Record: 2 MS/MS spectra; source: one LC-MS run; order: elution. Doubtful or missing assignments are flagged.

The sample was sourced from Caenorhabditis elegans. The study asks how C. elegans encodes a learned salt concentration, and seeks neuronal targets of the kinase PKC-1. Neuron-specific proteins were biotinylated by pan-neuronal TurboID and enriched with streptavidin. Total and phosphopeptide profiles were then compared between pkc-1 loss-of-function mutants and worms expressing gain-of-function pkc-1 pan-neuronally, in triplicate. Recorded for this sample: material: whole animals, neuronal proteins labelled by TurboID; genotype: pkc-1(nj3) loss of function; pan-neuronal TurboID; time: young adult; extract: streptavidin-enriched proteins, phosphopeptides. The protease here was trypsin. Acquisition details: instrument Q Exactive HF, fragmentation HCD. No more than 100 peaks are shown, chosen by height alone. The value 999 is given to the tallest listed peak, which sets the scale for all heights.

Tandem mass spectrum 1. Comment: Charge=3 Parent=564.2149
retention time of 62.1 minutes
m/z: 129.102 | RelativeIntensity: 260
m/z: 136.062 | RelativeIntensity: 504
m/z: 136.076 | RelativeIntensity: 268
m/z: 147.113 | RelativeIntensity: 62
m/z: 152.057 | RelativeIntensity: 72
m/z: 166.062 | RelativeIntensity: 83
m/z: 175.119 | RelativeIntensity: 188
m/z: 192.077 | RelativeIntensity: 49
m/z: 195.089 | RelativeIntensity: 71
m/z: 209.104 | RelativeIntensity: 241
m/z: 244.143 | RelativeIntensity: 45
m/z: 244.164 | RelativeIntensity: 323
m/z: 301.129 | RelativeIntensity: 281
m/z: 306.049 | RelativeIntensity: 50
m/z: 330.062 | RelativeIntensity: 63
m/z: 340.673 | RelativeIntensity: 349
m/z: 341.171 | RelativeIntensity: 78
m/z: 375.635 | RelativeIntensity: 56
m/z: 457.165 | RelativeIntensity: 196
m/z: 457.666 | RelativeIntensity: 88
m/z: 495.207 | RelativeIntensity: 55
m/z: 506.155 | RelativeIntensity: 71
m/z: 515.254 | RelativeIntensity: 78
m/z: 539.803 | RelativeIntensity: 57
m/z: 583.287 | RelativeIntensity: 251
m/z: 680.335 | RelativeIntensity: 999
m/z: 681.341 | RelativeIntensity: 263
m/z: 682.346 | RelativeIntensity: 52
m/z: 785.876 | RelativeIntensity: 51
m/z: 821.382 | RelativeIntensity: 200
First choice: YHGHS[+79.9663]M[+15.9949]SDPGTSYR
Est. probability: 0.50
Alternative assignments: YHGHSM[+15.9949]S[+79.9663]DPGTSYR 0.35
Taxon: Caenorhabditis elegans
Peak labels (first sequence): y6 = 680.34, y6++ = 340.67, b2 = 301.13, imm Y = 136.08, y6 iso1 = 681.34, y5 = 583.29, b8-H3PO4++ = 457.17, y1 = 175.12, b8-H3PO4++ iso1 = 457.67, y6++ iso1 = 341.17, b8++ = 506.16, internal-HG = 195.09, b4 = 495.21, y6 iso2 = 682.35

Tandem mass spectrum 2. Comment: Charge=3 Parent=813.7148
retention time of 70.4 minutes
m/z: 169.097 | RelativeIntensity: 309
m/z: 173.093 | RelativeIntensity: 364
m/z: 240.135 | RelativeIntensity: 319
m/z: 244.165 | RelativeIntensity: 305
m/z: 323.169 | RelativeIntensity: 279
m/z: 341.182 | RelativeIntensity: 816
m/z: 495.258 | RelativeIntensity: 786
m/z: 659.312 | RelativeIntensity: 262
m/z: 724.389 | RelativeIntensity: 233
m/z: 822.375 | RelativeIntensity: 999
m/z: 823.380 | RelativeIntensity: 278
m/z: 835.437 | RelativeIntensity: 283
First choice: ATPAAT[+79.9663]PAATATPAATATPAATGT[+79.9663]PK
Est. probability: 0.15
Alternative assignments: ATPAATPAATAT[+79.9663]PAATATPAATGT[+79.9663]PK 0.10; ATPAATPAATATPAATAT[+79.9663]PAATGT[+79.9663]PK 0.10; ATPAATPAATATPAAT[+79.9663]ATPAATGT[+79.9663]PK 0.05
Peak labels (first sequence): y8 = 822.38, b4 = 341.18, b6-H3PO4 = 495.26, b2 = 173.09, internal-PAA = 240.14, internal-PA = 169.10, y2 = 244.17, b10-H3PO4 = 835.44, b4-H2O = 323.17, y8 iso1 = 823.38, y14-NH3++ = 659.31, y8-H3PO4 = 724.39